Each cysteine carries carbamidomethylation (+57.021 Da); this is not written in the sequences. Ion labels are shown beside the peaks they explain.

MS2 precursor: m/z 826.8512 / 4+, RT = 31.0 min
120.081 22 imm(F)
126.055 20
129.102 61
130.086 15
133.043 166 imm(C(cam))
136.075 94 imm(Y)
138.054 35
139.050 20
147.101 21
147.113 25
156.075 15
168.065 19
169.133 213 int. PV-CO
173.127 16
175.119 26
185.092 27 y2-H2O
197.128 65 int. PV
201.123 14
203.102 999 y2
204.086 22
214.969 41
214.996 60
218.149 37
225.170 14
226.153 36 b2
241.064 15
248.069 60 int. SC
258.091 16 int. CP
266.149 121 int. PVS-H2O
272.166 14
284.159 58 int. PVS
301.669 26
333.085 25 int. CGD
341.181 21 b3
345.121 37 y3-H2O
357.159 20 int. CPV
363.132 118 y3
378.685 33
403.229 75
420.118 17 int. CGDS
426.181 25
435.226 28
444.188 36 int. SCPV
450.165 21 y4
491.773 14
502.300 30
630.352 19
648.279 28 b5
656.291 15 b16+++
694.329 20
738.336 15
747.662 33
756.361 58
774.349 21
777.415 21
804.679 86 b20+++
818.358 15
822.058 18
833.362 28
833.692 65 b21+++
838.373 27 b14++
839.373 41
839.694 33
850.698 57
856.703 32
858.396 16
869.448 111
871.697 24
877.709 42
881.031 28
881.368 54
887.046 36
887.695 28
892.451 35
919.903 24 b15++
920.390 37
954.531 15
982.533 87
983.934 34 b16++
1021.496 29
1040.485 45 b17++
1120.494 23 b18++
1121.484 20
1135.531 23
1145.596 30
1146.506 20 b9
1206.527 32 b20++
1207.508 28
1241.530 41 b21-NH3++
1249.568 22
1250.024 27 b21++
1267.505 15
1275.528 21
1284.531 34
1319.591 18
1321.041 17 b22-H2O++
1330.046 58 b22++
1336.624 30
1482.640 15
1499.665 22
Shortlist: {"KPDFCPLQCPAHSHYQLCGDSCPVSCPS": "99%"}
Elemental formula: C138H206N40O45S5; Monoisotopic mass: 3303.3664 Da; Mass error: +2.8 ppm; Share of listed intensity explained: 58%; Neutral mass: 3303.376 Da; Termini: one end was not made by the enzyme; Order not fixed by the main ion series: K1-P2, F4-C5, P6-C9, P10-H14, G19-D20, P23-V24, P27-S28

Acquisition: Taxon: Mus musculus. Protein cleavage by trypsin. Acquisition: HCD on Q Exactive HF.